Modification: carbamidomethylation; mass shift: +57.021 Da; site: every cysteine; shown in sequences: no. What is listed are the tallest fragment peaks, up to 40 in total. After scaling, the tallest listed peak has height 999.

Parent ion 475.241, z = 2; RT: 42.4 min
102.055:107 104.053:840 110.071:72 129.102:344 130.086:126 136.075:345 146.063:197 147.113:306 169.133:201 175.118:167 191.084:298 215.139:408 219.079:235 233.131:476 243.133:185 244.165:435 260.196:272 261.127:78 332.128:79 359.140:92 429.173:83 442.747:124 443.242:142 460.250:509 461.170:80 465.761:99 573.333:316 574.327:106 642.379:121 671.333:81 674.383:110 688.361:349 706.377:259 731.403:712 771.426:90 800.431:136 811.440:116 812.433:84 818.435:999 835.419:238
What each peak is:
m/z 102.055: immonium E
m/z 104.053: immonium M
m/z 175.118: y1
m/z 191.084: a2
m/z 215.139: int. TI
m/z 219.079: b2
m/z 359.140: b4-H2O
m/z 460.250: y4
m/z 573.333: y5
m/z 674.383: y6
m/z 731.403: y7
m/z 800.431: y8-H2O
m/z 818.435: y8
Leading candidate: MSGTIGVER [very strong]
Modified residues: none | Elemental formula: C38H68N12O14S | Calculated monoisotopic mass: 948.4699 Da | Share of listed intensity explained: 49% | Stretches of unproven order: G6-E8

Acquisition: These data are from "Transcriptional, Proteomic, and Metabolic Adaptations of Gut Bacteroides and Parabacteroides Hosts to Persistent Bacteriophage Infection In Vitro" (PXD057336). Digestion enzyme: trypsin. Tandem mass spectra were obtained on Orbitrap Exploris 480 by means of HCD fragmentation.